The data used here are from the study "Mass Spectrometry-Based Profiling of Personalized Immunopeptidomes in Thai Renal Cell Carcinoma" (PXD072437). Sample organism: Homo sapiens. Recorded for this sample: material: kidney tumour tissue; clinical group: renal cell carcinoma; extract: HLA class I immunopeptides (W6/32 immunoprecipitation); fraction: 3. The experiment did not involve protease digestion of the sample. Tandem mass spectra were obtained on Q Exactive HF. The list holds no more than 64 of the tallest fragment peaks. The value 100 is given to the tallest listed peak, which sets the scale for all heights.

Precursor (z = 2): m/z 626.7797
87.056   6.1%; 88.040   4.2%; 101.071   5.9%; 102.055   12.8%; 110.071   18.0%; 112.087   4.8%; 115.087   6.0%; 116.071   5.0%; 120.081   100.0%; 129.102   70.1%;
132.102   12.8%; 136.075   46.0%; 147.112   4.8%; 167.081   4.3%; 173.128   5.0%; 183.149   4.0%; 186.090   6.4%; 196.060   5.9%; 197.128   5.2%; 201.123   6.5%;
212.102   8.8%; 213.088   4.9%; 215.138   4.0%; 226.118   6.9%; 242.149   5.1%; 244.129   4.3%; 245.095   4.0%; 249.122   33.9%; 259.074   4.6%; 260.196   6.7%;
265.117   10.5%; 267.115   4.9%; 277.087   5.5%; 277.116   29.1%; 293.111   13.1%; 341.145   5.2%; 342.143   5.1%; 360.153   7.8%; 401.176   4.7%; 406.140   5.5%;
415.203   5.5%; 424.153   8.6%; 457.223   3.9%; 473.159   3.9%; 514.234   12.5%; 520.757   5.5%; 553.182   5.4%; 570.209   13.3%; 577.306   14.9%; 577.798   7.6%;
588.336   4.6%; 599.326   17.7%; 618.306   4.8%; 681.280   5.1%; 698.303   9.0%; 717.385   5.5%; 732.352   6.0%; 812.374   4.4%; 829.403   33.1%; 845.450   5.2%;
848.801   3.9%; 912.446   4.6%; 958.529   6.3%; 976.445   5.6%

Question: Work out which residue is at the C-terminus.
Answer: It is leucine or isoleucine (L/I).

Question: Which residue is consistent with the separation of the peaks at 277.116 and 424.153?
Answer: A gap of 147.037 fits methionine (M) with oxidation, residue mass 147.035.

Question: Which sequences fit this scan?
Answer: FEM(+15.99)PNENDKL 99%

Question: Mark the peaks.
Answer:
ion	m/z
imm(N)	87.056
imm(D)	88.040
imm(E)	102.055
imm(F)	120.081
y1	132.102
a2	249.122
y2	260.196
b2	277.116
internal PNE	341.145
b3-CH4SO	360.153
b3-H2O	406.140
y7²⁺	415.203
b3	424.153
internal NEND	473.159
y5	618.306
y6	732.352
y7-NH3	812.374
y7	829.403
y8-CH4SO	912.446
y8	976.445

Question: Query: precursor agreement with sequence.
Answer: The error is +0.6 ppm, given a calculated m/z of 626.7794.

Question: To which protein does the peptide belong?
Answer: Vesicle-associated membrane protein-associated protein A (VAPA, Q9P0L0), residues 130 to 139.